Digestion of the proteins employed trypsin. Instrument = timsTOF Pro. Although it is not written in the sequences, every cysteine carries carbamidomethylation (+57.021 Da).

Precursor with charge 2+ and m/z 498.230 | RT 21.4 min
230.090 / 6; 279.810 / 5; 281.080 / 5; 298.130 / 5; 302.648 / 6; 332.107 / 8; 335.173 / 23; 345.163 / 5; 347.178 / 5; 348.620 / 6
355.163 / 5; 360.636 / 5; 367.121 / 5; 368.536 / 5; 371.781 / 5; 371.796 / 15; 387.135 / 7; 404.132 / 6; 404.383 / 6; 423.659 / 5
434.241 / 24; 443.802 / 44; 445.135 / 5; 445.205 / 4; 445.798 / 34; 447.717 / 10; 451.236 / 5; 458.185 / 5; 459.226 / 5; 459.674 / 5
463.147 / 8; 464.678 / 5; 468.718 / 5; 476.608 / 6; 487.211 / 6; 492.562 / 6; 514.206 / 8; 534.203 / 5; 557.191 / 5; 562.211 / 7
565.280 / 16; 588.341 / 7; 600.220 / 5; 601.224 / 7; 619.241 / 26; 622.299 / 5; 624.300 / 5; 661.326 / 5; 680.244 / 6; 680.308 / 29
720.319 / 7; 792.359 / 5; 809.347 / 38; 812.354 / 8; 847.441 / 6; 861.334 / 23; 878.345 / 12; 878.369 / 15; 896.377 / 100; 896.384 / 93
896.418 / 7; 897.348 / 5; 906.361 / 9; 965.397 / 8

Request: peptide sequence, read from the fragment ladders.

Precursor m/z 498.230 at 2+ works out to 994.445 Da neutral mass.

In the y series, reading runs from the C-terminus and begins at water plus a proton (19.018):
y 335.173: +316.155 = unidentified residues
y 434.241: +99.068 = V
y 565.280: +131.039 = M
y 680.308: +115.028 = D
y 809.347: +129.039 = E
y 896.384: +87.037 = S
From the end of the y ladder to the whole peptide (MH+): 99.07 = V

Partial sequence: VSEDMV(316.155 Da).

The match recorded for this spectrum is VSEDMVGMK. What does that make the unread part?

316.155 = GMK (calculated 316.157)
Peptide mass: 994.446 Da (calculated).

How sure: 0.99
Annotation: 332.11 = internal-SED, 335.17 = y3, 434.24 = y4, 463.15 = internal-SEDM, 562.21 = b5, 565.28 = y5, 680.31 = y6, 809.35 = y7, 878.37 = y8-H2O, 896.38 = y8